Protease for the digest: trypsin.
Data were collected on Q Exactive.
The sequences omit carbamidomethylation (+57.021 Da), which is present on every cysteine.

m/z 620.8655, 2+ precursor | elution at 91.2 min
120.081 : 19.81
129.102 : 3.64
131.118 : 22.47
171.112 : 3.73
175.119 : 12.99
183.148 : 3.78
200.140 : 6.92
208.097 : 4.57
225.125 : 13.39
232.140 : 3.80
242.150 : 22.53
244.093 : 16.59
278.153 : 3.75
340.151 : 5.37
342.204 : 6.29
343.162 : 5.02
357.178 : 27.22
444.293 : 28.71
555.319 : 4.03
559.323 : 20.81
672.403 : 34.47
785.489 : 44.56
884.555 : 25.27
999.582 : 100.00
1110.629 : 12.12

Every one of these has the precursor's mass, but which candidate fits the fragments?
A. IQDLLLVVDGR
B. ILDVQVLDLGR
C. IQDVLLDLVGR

The peptide is IQDVLLDLVGR (C). The counts of b and y ions that match are 6 for A, 4 for B and 10 for C.

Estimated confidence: 0.99
Annotation:
| m/z | ion |
|---|---|
| 175.119 | y1 |
| 232.140 | y2 |
| 444.293 | y4 |
| 559.323 | y5 |
| 672.403 | y6 |
| 785.489 | y7 |
| 884.555 | y8 |
| 999.582 | y9 |
| 242.150 | b2 |
| 357.178 | b3 |
| 555.319 | y10-H2O++ |
| 225.125 | b2-NH3 |
| 340.151 | b3-NH3 |
| 244.093 | internal-QD |
| 342.204 | internal-LLD |
| 343.162 | internal-QDV |